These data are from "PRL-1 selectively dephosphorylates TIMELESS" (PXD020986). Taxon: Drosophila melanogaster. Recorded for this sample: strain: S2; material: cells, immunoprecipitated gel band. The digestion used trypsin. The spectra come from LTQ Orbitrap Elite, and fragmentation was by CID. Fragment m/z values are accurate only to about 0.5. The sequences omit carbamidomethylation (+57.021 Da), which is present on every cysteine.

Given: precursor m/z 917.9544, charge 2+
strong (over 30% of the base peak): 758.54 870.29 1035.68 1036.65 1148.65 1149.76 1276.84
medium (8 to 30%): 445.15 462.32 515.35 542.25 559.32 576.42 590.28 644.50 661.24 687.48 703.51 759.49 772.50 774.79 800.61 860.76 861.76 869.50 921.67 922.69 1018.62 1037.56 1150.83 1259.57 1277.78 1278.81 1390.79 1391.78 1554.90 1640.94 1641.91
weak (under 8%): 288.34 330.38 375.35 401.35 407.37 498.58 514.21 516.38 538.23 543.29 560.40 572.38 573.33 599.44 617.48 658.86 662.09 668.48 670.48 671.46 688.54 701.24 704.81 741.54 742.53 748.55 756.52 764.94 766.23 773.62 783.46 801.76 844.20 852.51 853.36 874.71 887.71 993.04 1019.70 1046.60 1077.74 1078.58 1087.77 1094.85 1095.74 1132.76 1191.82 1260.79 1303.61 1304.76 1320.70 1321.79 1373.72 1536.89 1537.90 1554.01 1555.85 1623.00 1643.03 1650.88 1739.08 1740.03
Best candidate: PPSYNQLNYNENLLR (99%)
Modified residues: none | Monoisotopic mass: 1833.9010 Da | Explained intensity: 63% | Backbone bonds with an ion: 13 of 14 | Protein: Period circadian protein (per, P07663) | Position in protein: 611-625 | Species: Drosophila melanogaster | Observed mass: 1833.894 Da | Specificity: one end was not made by the enzyme | Order taken from the database: L14-R15
Peaks accounted for: 1035.68: y8+, 1148.65: y9+, 1036.65: y8+ isotope, 758.54: y6+, 1149.76: y9+ isotope, 1276.84: y10+, 869.50: y14++, 515.35: y4+, 687.48: b6+, 1390.79: y11+, 759.49: y6+ isotope, 772.50: a7+, 1018.62: y8-NH3+, 1391.78: y11+ isotope, 1641.91: y13+ isotope, 921.67: y7+, 644.50: y5+, 1640.94: y13+, 860.76: y14-H2O++, 542.25: b5-NH3+, 1277.78: y10+ isotope, 800.61: b7+, 559.32: b5+, 922.69: y7+ isotope, 670.48: b6-NH3+, 1554.01: y12+, 1320.70: b11+, 516.38: y4+ isotope, 783.46: b7-NH3+, 741.54: y6-NH3+, 1077.74: b9+, 1536.89: y12-NH3+, 1019.70: y8-NH3+ isotope, 1373.72: y11-NH3+, 1304.76: b11-NH3+ isotope, 1303.61: b11-NH3+, 1623.00: y13-H2O+, 1537.90: y12-NH3+ isotope, 688.54: b6+ isotope, 401.35: y3+, 288.34: y2+, 1321.79: b11+ isotope, 560.40: b5+ isotope